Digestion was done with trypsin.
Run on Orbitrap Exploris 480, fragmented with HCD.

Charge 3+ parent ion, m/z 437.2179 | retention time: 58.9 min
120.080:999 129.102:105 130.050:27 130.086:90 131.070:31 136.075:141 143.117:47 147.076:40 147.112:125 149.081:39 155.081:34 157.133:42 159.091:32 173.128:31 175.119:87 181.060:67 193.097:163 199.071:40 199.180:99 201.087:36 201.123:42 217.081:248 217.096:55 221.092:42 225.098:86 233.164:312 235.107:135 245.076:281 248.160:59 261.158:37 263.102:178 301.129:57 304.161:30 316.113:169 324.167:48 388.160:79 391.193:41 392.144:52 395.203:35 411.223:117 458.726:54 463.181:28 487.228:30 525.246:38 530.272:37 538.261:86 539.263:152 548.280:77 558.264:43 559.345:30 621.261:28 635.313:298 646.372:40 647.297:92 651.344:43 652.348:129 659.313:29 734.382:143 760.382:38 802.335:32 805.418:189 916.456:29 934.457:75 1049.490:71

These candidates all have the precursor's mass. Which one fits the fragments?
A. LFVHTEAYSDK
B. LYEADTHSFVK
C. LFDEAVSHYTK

LFDEAVSHYTK, choice C. b and y ions matched to peaks: 4 for A, 1 for B and 11 for C.

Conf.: 99%
Peak identities: {"120.080": "immonium F", "129.102": "y1-H2O", "130.086": "y1-NH3", "136.075": "immonium Y", "147.112": "y1", "201.087": "int. EA", "217.081": "int. DE-CO", "225.098": "int. SH", "233.164": "a2", "235.107": "int. FD-CO", "245.076": "int. DE", "248.160": "y2", "261.158": "b2", "263.102": "int. FD", "301.129": "int. HY", "316.113": "int. DEA", "324.167": "int. VSH", "388.160": "int. SHY", "392.144": "int. FDE", "395.203": "int. AVSH", "411.223": "y3", "458.726": "y8-H2O(2+)", "463.181": "int. FDEA", "487.228": "int. VSHY", "525.246": "y9(2+)", "530.272": "y4-H2O", "548.280": "y4", "635.313": "y5", "734.382": "y6", "805.418": "y7", "916.456": "y8-H2O", "934.457": "y8", "1049.490": "y9"}